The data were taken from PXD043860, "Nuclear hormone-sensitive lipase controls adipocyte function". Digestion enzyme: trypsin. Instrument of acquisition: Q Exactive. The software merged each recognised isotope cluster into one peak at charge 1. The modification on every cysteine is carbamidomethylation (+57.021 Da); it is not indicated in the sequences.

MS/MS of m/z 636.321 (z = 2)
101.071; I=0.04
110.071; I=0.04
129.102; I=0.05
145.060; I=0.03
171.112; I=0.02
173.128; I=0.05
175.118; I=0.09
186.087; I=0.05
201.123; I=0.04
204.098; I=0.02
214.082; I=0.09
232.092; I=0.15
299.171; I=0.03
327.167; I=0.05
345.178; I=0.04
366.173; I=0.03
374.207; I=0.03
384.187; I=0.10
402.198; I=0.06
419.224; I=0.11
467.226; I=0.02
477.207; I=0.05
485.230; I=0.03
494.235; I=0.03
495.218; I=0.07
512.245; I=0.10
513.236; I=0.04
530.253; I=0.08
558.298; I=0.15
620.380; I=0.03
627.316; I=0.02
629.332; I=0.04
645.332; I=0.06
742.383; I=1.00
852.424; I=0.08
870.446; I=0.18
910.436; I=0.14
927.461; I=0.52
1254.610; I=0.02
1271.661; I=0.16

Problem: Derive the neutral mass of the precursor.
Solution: Evaluating 2 × (m/z − 1.00728) gives 1270.627 Da.

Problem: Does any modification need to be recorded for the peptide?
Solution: No, none.

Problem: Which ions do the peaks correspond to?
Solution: y1 +R (175.118); y5 (558.298); y6 +S (645.332); y7 +P (742.383); y8 +Q (870.446); y9 +G (927.461); b2 +SG (145.060); b3 +S (232.092); b4 +L (345.178); b5 +G (402.198); b6 +Q (530.253); b7 +P (627.316); y8-H2O (852.424); y9-NH3 (910.436); b3-H2O (214.082); b4-H2O (327.167); b5-H2O (384.187); b6-H2O (512.245); b6-NH3 (513.236); a3 (204.098); internal LG (171.112); internal SL-CO (173.128); internal GQ (186.087); internal SL (201.123); internal LGQ (299.171); imm(Q) (101.071)

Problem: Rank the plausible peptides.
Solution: SGSLGQPSPSAQR
How sure: 0.99

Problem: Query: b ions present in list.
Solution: b2, b3, b4, b5, b6 and b7.

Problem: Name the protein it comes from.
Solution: Tensin-1 (TNS1, Q9HBL0), residues 1221 to 1233.

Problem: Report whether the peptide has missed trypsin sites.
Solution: There are none.

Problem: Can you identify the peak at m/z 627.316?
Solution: What appears at m/z 627.316 is b7, namely the first 7 residues (SGSLGQP), charge 1+.